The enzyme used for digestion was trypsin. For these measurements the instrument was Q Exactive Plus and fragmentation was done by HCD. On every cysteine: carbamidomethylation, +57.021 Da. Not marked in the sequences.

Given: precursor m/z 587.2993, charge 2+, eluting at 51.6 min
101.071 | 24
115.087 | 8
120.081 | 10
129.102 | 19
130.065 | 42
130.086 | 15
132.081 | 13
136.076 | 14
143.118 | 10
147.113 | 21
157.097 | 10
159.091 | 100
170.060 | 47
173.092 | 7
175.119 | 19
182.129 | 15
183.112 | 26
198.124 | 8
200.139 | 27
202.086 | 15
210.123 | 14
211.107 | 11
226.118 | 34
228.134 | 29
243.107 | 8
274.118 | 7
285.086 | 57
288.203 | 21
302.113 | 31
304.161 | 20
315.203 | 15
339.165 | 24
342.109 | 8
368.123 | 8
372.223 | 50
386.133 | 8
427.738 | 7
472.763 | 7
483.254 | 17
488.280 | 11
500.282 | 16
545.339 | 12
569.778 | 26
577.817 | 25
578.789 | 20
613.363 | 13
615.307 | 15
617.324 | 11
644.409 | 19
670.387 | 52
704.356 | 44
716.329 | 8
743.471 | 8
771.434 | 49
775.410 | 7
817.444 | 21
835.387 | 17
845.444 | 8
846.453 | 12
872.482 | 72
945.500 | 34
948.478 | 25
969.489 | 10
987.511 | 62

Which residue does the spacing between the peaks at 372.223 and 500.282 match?
A gap of 128.059 fits glutamine (Q), residue mass 128.059.

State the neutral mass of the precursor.
The neutral mass is 1172.584 Da, from (m/z − 1.00728) × 2.

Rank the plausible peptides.
WDTTGLQGPAK [very strong, 99%]

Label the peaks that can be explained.
159.091,Imm-W
872.482,y9
987.511,y10
670.387,y7
372.223,y4
771.434,y8
226.118,int(GPA)
302.113,b2
200.139,y2-H2O
101.071,Imm-Q
147.113,y1
578.789,precursor-NH3++
129.102,y1-H2O
483.254,y5-NH3
500.282,y5
315.203,y3
130.086,y1-NH3
613.363,y6
969.489,y10-H2O
274.118,a2
427.738,y9-H2O++
Another precursor seems to contribute: QVQLSEAEIR (2+, m/z 586.82): y1 175.119, b2 228.134, y2 288.203, y4 488.280, y5 617.324, y6 704.356, y7 817.444, y8 945.500